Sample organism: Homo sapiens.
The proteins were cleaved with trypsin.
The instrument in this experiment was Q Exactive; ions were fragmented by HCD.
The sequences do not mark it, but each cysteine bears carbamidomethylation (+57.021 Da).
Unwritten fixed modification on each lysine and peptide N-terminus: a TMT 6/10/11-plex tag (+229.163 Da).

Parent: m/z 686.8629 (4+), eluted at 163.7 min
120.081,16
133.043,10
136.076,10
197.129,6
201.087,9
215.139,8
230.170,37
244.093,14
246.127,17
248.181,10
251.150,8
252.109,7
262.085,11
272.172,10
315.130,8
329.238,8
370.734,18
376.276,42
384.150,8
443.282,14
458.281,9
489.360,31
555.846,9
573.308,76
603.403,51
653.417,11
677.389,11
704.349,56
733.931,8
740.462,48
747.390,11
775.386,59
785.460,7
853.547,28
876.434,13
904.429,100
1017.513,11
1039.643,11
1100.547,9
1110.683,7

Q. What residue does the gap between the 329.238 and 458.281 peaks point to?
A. Delta = 129.043; match: glutamate (E) (residue mass 129.043).

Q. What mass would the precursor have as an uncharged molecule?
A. Subtract 1.00728 from the m/z and multiply the result by 4: 2743.422 Da.

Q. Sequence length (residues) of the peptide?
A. It has 20 residues.

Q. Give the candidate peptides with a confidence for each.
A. VEDMAELTCLNEASVLHNLK
ID confidence: 99%
Other contenders: n/a

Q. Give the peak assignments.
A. 133.043 -> imm C(cam), 197.129 -> int. LT-H2O, 201.087 -> int. AE, 215.139 -> int. LT, 230.170 -> tag ion, 244.093 -> int. NE, 251.150 -> int. LH, 252.109 -> int. HN, 262.085 -> int. TC, 315.130 -> int. NEA, 329.238 -> b1, 370.734 -> y4++, 376.276 -> y1, 458.281 -> b2, 489.360 -> y2, 555.846 -> y8++, 573.308 -> b3, 603.403 -> y3, 677.389 -> y10++, 704.349 -> b4, 733.931 -> y11++, 740.462 -> y4, 747.390 -> a5, 775.386 -> b5, 853.547 -> y5, 876.434 -> a6, 904.429 -> b6, 1017.513 -> b7, 1039.643 -> y7, 1100.547 -> b8-H2O, 1110.683 -> y8

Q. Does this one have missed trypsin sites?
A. Missed sites: 0.